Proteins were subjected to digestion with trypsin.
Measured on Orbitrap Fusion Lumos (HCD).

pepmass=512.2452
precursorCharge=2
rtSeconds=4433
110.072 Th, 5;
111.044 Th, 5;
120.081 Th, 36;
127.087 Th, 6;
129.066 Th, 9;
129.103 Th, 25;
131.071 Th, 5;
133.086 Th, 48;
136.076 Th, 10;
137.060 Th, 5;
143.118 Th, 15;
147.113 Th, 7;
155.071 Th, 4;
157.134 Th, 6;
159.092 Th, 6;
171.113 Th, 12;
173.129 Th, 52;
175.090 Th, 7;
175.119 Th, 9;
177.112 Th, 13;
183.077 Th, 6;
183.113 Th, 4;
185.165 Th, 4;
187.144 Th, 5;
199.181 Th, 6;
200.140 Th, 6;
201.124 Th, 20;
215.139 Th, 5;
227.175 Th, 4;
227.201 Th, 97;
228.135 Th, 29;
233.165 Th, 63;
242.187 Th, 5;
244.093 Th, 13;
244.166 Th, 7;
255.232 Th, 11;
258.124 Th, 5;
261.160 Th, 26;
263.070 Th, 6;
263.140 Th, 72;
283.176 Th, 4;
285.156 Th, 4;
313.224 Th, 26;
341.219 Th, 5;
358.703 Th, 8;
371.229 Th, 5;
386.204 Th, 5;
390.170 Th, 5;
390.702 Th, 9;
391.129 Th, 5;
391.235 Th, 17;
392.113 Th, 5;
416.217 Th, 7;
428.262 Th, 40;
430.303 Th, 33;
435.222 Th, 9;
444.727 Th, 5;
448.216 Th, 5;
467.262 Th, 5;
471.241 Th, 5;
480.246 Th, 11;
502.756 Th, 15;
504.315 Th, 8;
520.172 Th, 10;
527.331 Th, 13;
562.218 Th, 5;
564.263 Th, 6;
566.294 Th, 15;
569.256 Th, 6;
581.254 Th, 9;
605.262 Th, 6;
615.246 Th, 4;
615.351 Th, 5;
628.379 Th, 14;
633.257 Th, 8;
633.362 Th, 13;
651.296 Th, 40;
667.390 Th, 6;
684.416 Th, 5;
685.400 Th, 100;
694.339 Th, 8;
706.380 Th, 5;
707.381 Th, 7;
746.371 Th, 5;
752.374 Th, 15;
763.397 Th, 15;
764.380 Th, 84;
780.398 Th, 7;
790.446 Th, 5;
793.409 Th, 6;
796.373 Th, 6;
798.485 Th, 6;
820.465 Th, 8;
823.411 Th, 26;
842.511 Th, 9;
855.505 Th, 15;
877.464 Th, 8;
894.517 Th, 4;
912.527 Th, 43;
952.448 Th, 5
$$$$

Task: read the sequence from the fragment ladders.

The precursor's neutral mass is 1022.476 Da, given m/z 512.2452 and charge 2+.

The y ladder begins at 19.018 (water plus a proton) and is read from the C-terminus:
y2 263.140: +244.122 = a gap, perhaps F + P, or L/I + M
y3 391.235: +128.095 = K
y4 504.315: +113.080 = L/I
y5 633.362: +129.047 = E
y6 780.398: +147.036 = M(+15.99)
y8 952.448: +172.050 = a gap, perhaps D + G
From the end of the y ladder to the whole peptide (MH+): 71.04 = A

The b series goes from the N-terminus, and its starting value is a proton (1.007):
b? 129.066: +128.059 = a gap, perhaps Q, or A + G
b? 244.093: +115.027 = D
b? 391.129: +147.036 = M(+15.99)
b? 520.172: +129.043 = E
b? 633.257: +113.085 = L/I
Subtract the last b ion from the whole peptide (MH+, less water): 372.22 = an unresolved gap

Given the precursor mass, the b ion at 129.066 and the y ion at 952.448 break bonds that are 57.02 apart: G

Putting the steps together: AGDM(ox)ELK[gap 244.122]. This is not a full sequence. L is written for L/I.

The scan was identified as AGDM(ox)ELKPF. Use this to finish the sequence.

PF accounts for the 244.122 gap (calc. 244.121).
The whole peptide comes to 1022.474 Da, against 1022.476 measured.

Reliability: 99%
Peak assignments:
- 120.081: imm. F
- 129.066: b2
- 244.093: b3
- 263.140: y2
- 358.703: y6-CH4SO^2
- 390.702: y6^2
- 391.129: b4
- 391.235: y3
- 416.217: y7-CH4SO^2
- 448.216: y7^2
- 480.246: prec-CH4SO^2
- 504.315: y4
- 520.172: b5
- 569.256: b6-CH4SO
- 605.262: a6
- 615.246: b6-H2O
- 615.351: y5-H2O
- 633.257: b6
- 633.362: y5
- 780.398: y6
- 952.448: y8